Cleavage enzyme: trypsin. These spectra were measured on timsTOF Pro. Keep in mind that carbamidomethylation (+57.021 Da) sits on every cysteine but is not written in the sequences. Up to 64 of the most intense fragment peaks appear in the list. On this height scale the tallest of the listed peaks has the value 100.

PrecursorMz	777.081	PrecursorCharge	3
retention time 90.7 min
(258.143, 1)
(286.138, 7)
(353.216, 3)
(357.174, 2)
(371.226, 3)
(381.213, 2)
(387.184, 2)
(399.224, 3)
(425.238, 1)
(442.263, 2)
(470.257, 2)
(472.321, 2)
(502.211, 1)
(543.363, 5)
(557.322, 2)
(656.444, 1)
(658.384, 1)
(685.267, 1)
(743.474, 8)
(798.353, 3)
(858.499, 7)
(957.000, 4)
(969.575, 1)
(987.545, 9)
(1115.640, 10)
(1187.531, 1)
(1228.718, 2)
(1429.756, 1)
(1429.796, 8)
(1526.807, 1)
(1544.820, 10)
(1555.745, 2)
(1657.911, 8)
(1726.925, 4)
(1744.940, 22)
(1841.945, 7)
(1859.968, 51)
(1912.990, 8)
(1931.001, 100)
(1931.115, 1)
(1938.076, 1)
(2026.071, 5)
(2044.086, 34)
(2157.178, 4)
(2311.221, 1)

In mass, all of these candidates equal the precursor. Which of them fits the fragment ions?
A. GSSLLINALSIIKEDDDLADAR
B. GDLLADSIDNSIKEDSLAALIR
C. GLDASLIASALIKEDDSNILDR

Candidate B, GDLLADSIDNSIKEDSLAALIR.

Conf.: very strong
Interpreted peaks: a3 258.143, b3 286.138, a4 371.226, b4-H2O 381.213, int. LADS 387.184, b4 399.224, a5 442.263, b5 470.257, y4 472.321, y5 543.363, y6 656.444, y12 2+ 658.384, y7 743.474, y8 858.499, y18-H2O 2+ 957.000, y9 987.545, y10 1115.640, y11 1228.718, y13 1429.796, y14-H2O 1526.807, y14 1544.820, y15 1657.911, y16-H2O 1726.925, y16 1744.940, y17-H2O 1841.945, y17 1859.968, y18-H2O 1912.990, y18 1931.001, y19-H2O 2026.071, y19 2044.086, y20 2157.178